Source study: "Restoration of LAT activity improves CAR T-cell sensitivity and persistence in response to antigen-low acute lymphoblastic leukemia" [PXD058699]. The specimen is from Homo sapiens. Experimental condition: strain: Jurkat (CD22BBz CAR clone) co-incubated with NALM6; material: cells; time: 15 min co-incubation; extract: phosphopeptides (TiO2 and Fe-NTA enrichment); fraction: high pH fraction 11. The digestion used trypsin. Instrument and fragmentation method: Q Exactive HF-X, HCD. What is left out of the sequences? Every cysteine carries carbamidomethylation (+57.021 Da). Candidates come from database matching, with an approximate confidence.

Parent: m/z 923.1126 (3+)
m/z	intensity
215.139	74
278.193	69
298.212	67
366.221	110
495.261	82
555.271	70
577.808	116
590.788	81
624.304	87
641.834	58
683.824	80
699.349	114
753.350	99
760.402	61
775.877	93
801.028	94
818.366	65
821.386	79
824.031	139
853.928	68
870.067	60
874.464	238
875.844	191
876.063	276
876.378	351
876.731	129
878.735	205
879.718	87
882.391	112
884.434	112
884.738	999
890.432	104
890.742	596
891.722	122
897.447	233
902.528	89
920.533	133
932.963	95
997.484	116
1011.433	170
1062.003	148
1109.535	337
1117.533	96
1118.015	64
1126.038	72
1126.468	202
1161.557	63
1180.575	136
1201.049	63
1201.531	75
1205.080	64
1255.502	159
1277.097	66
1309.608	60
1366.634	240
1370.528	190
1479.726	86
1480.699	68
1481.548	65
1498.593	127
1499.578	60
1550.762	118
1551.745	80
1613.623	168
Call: LTGSSAQEEASGVALGEAPDHSYESLR(+6.02)
ID confidence: 99%
Mods: a heavy SILAC label on R27
Precursor error: +4.3 ppm
Matched intensity: 28%
Assignments:
215.139	74	b2
278.193	69	?
298.212	67	?
366.221	110	?
495.261	82	?
555.271	70	y9 2+
577.808	116	?
590.788	81	y10 2+
624.304	87	?
641.834	58	?
683.824	80	y12 2+
699.349	114	?
753.350	99	?
760.402	61	y6
775.877	93	y14 2+
801.028	94	?
818.366	65	?
821.386	79	?
824.031	139	?
853.928	68	y16 2+
870.067	60	?
874.464	238	?
875.844	191	?
876.063	276	?
876.378	351	?
876.731	129	?
878.735	205	?
879.718	87	?
882.391	112	?
884.434	112	?
884.738	999	?
890.432	104	?
890.742	596	?
891.722	122	?
897.447	233	y7
902.528	89	?
920.533	133	?
932.963	95	y18 2+
997.484	116	y19 2+
1011.433	170	?
1062.003	148	y20 2+
1109.535	337	y9
1117.533	96	y21-NH3 2+
1118.015	64	?
1126.038	72	y21 2+
1126.468	202	?
1161.557	63	y22 2+
1180.575	136	y10
1201.049	63	?
1201.531	75	?
1205.080	64	y23 2+
1255.502	159	?
1277.097	66	y25 2+
1309.608	60	y11
1366.634	240	y12
1370.528	190	?
1479.726	86	y13
1480.699	68	?
1481.548	65	?
1498.593	127	?
1499.578	60	?
1550.762	118	y14
1551.745	80	?
1613.623	168	?